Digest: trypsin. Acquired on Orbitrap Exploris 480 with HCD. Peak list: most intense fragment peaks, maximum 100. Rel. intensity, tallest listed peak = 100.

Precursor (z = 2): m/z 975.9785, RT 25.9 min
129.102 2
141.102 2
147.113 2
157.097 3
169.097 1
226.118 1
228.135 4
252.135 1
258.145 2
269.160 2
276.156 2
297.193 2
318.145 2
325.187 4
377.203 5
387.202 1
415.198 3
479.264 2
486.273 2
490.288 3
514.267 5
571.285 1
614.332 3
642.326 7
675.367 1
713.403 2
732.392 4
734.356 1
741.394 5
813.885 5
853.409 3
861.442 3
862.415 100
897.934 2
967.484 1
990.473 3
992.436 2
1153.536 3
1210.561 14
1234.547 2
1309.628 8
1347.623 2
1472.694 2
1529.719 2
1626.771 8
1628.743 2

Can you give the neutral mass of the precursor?
Subtract 1.00728 from the m/z and multiply the result by 2: 1949.942 Da.

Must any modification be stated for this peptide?
No modifications to list.

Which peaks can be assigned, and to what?
147.113 y1
276.156 y2
377.203 y3
490.288 y4
675.367 y6
732.392 y7
990.473 y9
1153.536 y10
1210.561 y11
1309.628 y12
1472.694 y13
1529.719 y14
1626.771 y15
813.885 y15^2+
862.415 y16^2+
897.934 y17^2+
157.097 b2
228.135 b3
325.187 b4
479.264 b6
642.326 b7
741.394 b8
258.145 y2-H2O
853.409 y16-H2O^2+
129.102 a2
297.193 a4
614.332 a7
713.403 a8
141.102 int. AP-CO
169.097 int. AP
226.118 int. GAP
252.135 int. PPG
318.145 int. PGY
415.198 int. PPGY
514.267 int. PPGYV
571.285 int. PPGYVG

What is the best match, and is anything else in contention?
1. VGAPPGYVGYEEGGQLTEK, probability 0.99

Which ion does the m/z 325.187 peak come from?
Peak m/z 325.187 -> b4: the first 4 residues (VGAP), charge 1+.

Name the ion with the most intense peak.
m/z 862.415 represents y16^2+, namely the last 16 residues (PPGYVGYEEGGQLTEK), charge 2+.